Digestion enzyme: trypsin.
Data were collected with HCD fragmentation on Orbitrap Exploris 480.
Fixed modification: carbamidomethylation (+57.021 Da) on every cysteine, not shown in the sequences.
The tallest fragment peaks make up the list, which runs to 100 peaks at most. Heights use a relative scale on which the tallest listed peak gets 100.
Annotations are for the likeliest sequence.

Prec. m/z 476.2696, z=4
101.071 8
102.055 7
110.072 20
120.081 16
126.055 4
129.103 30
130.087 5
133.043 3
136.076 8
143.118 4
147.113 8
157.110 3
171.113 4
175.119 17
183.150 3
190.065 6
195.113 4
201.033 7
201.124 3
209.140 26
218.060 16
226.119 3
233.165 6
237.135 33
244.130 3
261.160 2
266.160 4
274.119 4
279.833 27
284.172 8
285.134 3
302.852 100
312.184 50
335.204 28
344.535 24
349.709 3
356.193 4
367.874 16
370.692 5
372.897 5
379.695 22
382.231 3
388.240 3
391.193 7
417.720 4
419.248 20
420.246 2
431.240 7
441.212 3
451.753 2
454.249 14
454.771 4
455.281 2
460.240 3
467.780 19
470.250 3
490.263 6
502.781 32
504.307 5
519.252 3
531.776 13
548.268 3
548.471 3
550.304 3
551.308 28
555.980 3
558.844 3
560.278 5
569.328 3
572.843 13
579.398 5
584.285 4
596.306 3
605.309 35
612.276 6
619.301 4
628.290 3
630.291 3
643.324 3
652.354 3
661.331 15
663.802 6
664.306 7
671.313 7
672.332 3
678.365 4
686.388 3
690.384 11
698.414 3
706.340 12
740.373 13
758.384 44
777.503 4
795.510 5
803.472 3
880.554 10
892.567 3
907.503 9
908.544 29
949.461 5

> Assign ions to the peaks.
y1 147.113
y2 284.172
y3 431.240
y4 560.278
y5 661.331
y6 758.384
y6^2 379.695
y14^3 555.980
b2 237.135
b7^2 419.248
b7^3 279.833
b8^3 312.184
b9^3 344.535
b10^2 572.843
b10^3 382.231
y1-18 129.103
y1-17 130.087
y2-18 266.160
y5-18 643.324
y6-18 740.373
y6-18^2 370.692
a2 209.140
int. PLHR 504.307
int. PTEFH 612.276
int. PLHRPP 698.414
imm E 102.055
imm H 110.072
imm F 120.081

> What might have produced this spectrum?
HVPLHRPPPLPTEFHK
Match confidence: secure
Next best: nothing close

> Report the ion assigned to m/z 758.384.
At m/z 758.384 the ion is y6, which denotes the last 6 residues (PTEFHK), charge 1+.

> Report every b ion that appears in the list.
b2, b7, b8, b9 and b10.